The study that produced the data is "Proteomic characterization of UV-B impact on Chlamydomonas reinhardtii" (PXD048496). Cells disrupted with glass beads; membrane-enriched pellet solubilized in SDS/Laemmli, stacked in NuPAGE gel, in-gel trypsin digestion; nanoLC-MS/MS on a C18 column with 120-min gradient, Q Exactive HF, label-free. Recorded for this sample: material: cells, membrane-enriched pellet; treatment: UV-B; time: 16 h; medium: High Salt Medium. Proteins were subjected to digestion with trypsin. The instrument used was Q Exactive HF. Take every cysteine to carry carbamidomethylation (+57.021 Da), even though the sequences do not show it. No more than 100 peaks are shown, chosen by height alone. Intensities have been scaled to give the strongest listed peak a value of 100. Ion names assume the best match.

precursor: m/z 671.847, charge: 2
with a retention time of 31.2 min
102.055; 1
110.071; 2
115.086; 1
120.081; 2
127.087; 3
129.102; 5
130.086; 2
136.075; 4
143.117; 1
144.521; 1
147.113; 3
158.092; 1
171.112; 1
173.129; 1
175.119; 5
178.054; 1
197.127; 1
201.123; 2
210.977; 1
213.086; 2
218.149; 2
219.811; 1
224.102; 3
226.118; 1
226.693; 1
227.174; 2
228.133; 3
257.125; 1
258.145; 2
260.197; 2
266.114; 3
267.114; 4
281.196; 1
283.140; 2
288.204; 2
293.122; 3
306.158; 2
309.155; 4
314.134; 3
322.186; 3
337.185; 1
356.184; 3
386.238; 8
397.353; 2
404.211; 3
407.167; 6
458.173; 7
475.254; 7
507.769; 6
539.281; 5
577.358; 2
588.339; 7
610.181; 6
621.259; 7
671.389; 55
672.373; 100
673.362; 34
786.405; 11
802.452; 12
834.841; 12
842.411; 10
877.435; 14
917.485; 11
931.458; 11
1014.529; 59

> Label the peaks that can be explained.
147.113 = y1, 218.149 = y2, 404.211 = y4, 475.254 = y5, 588.339 = y6, 802.452 = y8, 917.485 = y9, 1014.529 = y10, 507.769 = y10++, 129.102 = y1-H2O, 130.086 = y1-NH3, 201.123 = y2-NH3, 224.102 = b3-H2O, 127.087 = a2, 213.086 = internal-PD, 227.174 = internal-LL, 314.134 = internal-PDT

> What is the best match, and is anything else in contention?
GPSSPDTLLADAAK (prob. 99%)

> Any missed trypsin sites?
Missed cleavages: none.

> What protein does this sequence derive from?
Ubiquitin carboxyl-terminal hydrolase (CHLRE_03g194250v5, A0A2K3DYK1), residues 200 to 213.

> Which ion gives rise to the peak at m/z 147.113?
The peak at m/z 147.113 comes from y1, that is, the last residue (K), charge 1+.